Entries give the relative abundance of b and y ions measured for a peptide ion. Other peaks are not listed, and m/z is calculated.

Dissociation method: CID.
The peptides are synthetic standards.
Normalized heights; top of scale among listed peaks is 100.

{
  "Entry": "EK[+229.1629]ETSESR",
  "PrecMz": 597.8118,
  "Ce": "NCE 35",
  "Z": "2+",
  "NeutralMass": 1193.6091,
  "masses": [175.119,262.151,402.719,467.240,478.226,487.308,533.291,616.350,708.316,717.398,804.430,933.473,1020.505],
  "heights": [6,98,8,6,8,6,79,69,19,12,12,100,17],
  "annotation": ["y1","y2","b5++","b6++","y4","b2","y7++","b3","y6","b4","b5","b6","b7"]
}

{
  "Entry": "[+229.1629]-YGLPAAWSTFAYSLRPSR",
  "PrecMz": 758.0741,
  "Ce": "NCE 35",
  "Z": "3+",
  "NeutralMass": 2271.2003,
  "masses": [258.156,314.698,358.214,359.204,393.234,439.746,450.255,475.264,515.305,548.799,563.339,599.322,628.389,642.838,660.392,715.421,731.429,735.878,771.397,802.466,806.915,855.442,878.484,911.984,940.494,949.521,957.509,988.545,1006.036,1049.552,1075.577,1096.590,1176.625,1197.637,1284.670,1323.693,1394.731,1644.826],
  "heights": [4,9,5,24,14,1,27,19,5,7,40,2,8,25,9,14,65,38,5,100,1,79,11,13,52,16,42,16,4,60,9,6,5,1,7,4,4,2],
  "annotation": ["y4++","y5++","y6++","y3","b1","y7++","b2","y8++","y4","y9++","b3","y10++","y5","y11++","b4","y6","b5","y12++","y13++","b6","y14++","y15++","y7","y16++","y17++","y8","b15++","b7","b16++","b17++","b8","y9","b9","y10","y11","b10","b11","b13"]
}

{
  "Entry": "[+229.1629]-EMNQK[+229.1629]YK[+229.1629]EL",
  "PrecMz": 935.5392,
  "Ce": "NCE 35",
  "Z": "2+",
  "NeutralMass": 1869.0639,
  "masses": [359.213,490.253,545.310,569.865,604.296,618.402,626.842,633.895,690.916,732.355,756.436,781.466,805.471,869.992,1089.613,1138.724,1252.676,1266.782,1380.825,1511.866],
  "heights": [11,2,2,1,6,15,4,4,5,5,40,18,56,100,13,8,14,3,7,4],
  "annotation": ["b1","b2","b5++","y5++","b3","y3","b6++","y6++","y7++","b4","y8++","y4","b7++","b8++","b5","y5","b6","y6","y7","y8"]
}

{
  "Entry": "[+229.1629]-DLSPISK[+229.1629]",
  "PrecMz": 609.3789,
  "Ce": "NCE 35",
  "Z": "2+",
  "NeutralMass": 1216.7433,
  "masses": [345.197,376.276,458.281,463.308,545.313,576.392,642.366,673.445,755.450,760.477,842.482,873.561],
  "heights": [49,15,41,27,83,6,2,100,13,51,7,32],
  "annotation": ["b1","y1","b2","y2","b3","y3","b4","y4","b5","y5","b6","y6"]
}

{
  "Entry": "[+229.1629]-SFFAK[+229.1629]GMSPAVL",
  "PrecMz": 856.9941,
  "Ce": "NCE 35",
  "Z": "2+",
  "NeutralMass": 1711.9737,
  "masses": [317.202,399.260,464.271,486.292,548.831,611.339,614.352,657.868,674.354,682.376,698.897,706.394,741.913,791.447,1031.612,1039.634,1096.656,1102.649,1227.696,1249.718,1314.728,1396.786],
  "heights": [2,3,2,1,4,5,20,48,2,6,2,3,100,70,5,4,2,3,6,3,10,2],
  "annotation": ["b1","y4","b2","y5","b6++","b3","b7++","b8++","y7","b4","y11++","b9++","b10++","b11++","y8","b5","b6","y9","b7","y10","b8","y11"]
}

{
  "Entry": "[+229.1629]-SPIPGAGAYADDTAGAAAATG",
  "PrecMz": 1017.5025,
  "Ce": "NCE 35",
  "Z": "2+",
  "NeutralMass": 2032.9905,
  "masses": [317.202,390.198,518.257,527.339,589.294,681.413,690.342,752.450,805.369,809.472,880.509,920.396,991.433,1043.572,1114.609,1154.496,1229.636,1282.555,1344.663,1353.592,1445.711,1507.666,1516.748,1573.770,1644.807,1715.844,1717.803,1786.881],
  "heights": [2,4,4,100,2,4,2,12,4,8,15,12,10,12,8,6,8,4,4,2,8,35,10,4,15,15,2,8],
  "annotation": ["b1","y5","y7","b3","y8","b5","y9","b6","y10","b7","b8","y11","y12","b9","b10","y13","b11","y15","b12","y16","b13","y18","b14","b15","b16","b17","y20","b18"]
}

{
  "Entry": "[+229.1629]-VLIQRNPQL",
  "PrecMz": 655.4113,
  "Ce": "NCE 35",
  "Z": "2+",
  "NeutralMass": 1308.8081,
  "masses": [329.239,357.213,420.287,442.323,471.256,477.308,525.835,555.407,589.864,627.357,683.465,755.416,839.566,868.500,953.609,981.584],
  "heights": [31,13,33,30,2,64,10,28,100,16,16,25,11,31,18,61],
  "annotation": ["b1","y3","b5++","b2","y4","b6++","b7++","b3","b8++","y5","b4","y6","b5","y7","b6","y8"]
}

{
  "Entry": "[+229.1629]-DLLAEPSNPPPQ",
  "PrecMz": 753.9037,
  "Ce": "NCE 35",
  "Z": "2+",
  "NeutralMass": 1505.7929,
  "masses": [244.129,341.182,345.197,438.235,552.278,571.365,642.402,736.362,771.445,865.405,936.442,955.530,1069.573,1166.625],
  "heights": [6,13,1,75,2,3,5,36,35,4,2,4,100,7],
  "annotation": ["y2","y3","b1","y4","y5","b3","b4","y7","b5","y8","y9","b7","b8","b9"]
}

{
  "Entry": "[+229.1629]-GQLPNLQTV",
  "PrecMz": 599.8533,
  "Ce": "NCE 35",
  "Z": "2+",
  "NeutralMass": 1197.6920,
  "masses": [219.134,347.193,415.250,460.277,528.334,671.372,739.430,784.456,852.514,980.573],
  "heights": [35,20,10,5,95,65,20,10,60,100],
  "annotation": ["y2","y3","b2","y4","b3","y6","b5","y7","b6","b7"]
}

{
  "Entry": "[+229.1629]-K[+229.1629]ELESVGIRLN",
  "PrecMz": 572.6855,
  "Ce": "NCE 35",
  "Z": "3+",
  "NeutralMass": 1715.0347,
  "masses": [246.145,294.218,358.739,379.730,402.246,415.281,479.802,500.793,515.330,523.318,587.428,601.363,657.905,671.420,716.471,735.956,758.452,792.498,887.495,958.597,1000.579,1045.629,1129.621],
  "heights": [2,12,100,2,6,37,77,6,35,94,10,94,35,12,4,21,31,4,23,2,12,2,4],
  "annotation": ["y2","b1++","b2++","y7++","y3","b3++","b4++","y9++","y4","b5++","b1","b7++","b8++","y6","b2","b9++","y7","b10++","y8","b4","y9","b5","y10"]
}